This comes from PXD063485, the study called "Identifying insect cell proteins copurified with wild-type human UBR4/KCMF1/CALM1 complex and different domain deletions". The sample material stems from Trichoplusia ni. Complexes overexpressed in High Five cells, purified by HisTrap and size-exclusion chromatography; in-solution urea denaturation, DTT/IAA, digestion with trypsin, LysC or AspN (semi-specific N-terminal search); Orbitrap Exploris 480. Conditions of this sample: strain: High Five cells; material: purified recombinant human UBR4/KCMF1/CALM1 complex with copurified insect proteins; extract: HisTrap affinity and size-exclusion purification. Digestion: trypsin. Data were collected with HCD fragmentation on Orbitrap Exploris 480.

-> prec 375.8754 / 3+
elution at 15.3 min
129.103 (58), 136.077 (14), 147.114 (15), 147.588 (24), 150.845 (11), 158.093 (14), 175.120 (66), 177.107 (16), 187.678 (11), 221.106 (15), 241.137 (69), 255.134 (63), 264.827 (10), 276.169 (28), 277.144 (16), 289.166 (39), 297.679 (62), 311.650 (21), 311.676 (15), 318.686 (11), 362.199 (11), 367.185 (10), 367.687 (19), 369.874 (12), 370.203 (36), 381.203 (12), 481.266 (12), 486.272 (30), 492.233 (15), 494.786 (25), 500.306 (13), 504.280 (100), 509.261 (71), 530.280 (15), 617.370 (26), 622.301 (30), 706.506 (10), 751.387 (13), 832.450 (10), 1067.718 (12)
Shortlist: {"HRSQIEVTR": "99%"}
Molecular formula: C46H80N18O15 | Explained intensity: 57% | Backbone bonds with an ion: 8 of 8 | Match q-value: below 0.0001 | Organism: Trichoplusia ni | Precursor neutral mass: 1124.604 Da
Peak assignments:
b2++ 147.59
y1-NH3+ 158.09
y1+ 175.12
b4++ 255.13
y2+ 276.17
b2-NH3+ 277.14
b5++ 311.68
b6-NH3++ 367.69
precursor-H2O+++ 369.87
precursor-NH3+++ 370.20
b3+ 381.20
a4+ 481.27
y4-H2O+ 486.27
b4-NH3+ 492.23
y8++ 494.79
y4+ 504.28
b4+ 509.26
y5+ 617.37
b6+ 751.39
y7+ 832.45